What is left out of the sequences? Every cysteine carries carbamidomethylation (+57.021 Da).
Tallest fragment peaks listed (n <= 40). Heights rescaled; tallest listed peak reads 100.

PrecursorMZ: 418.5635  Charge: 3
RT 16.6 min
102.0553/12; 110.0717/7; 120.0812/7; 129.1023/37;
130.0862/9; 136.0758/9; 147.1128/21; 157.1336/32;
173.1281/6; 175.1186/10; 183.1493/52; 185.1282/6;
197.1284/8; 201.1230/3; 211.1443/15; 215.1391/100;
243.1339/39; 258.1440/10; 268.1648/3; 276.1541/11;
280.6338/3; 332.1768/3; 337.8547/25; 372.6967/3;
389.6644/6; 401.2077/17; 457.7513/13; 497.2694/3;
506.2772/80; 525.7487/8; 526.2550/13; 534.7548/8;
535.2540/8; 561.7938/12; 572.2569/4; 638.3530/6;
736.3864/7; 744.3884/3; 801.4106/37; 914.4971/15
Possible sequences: {"LEPLGPNKEEK": "high"}
Modified residues: none
Elemental formula: C55H92N14O19
Monoisotopic mass: 1252.6663 Da
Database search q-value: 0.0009
Protein: Amino acid transporter transmembrane domain-containing protein (PSYICH_LOCUS2572, A0A9P0G3U7)
Observed mass: 1252.669 Da
Residues the ladder does not order: L1-E2, P6-E9
Peaks accounted for: 102.06 = imm E, 129.10 = y1-H2O, 130.09 = y1-NH3, 147.11 = y1, 183.15 = internal-PL-CO, 211.14 = internal-PL, 215.14 = a2, 243.13 = b2, 258.14 = y2-H2O, 268.16 = internal-PLG, 276.15 = y2, 337.85 = y9+++, 372.70 = y6++, 401.21 = y7++, 457.75 = y8++, 497.27 = y9-H2O++, 506.28 = y9++, 561.79 = y10-H2O++, 744.39 = y6, 801.41 = y7, 914.50 = y8

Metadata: The sample originates from Psylliodes chrysocephalus. Whole bodies of four females pooled, urea/thiourea extraction, chloroform/methanol precipitation, trypsin digestion in RapiGest, C18 StageTip cleanup; nano-LC reversed phase on Q Exactive HF, data-dependent top-10 HCD, label-free quantification in MaxQuant. Experimental condition: material: whole body, adult females (pool of 4). The digestion used trypsin. The spectra were recorded with HCD fragmentation.